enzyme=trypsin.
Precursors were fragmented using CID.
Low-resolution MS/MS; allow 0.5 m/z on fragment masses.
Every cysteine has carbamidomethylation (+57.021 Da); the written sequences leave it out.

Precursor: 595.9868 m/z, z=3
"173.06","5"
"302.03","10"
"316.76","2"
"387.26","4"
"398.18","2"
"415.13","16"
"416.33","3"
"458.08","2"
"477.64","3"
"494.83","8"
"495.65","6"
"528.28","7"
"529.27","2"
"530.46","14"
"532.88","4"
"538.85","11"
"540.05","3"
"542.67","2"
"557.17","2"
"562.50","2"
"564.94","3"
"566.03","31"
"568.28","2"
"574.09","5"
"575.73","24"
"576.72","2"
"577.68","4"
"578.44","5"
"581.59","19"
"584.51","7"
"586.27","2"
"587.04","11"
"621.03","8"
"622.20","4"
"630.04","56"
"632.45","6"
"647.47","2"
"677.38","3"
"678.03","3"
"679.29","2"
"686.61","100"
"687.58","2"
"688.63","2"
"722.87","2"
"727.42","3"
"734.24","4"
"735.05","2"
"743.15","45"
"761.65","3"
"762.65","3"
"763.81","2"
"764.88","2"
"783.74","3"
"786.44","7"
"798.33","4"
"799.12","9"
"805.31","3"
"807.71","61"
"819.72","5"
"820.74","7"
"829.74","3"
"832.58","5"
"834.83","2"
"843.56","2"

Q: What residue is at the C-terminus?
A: K (lysine).

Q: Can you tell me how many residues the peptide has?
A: A total of 15 residues.

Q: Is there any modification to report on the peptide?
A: Yes; carbamylation on the N-terminus.

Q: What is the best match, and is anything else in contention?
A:
  [Carbamyl]-EEIIQAARAESERLK: 90%

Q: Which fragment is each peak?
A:
| m/z | ion |
|---|---|
| 686.61 | y12++ |
| 807.71 | y14++ |
| 630.04 | y11++ |
| 743.15 | y13++ |
| 566.03 | y10++ |
| 415.13 | b3 |
| 530.46 | y9++ |
| 538.85 | y14+++ |
| 302.03 | b2 |
| 621.03 | y11-H2O++ or b11++ |
| 494.83 | y8++ |
| 632.45 | y5 |
| 173.06 | b1 |
| 832.58 | y7 |
| 798.33 | b7 |
| 387.26 | a3 |
| 727.42 | b6 |

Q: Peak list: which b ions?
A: b1, b2, b3, b6 and b7.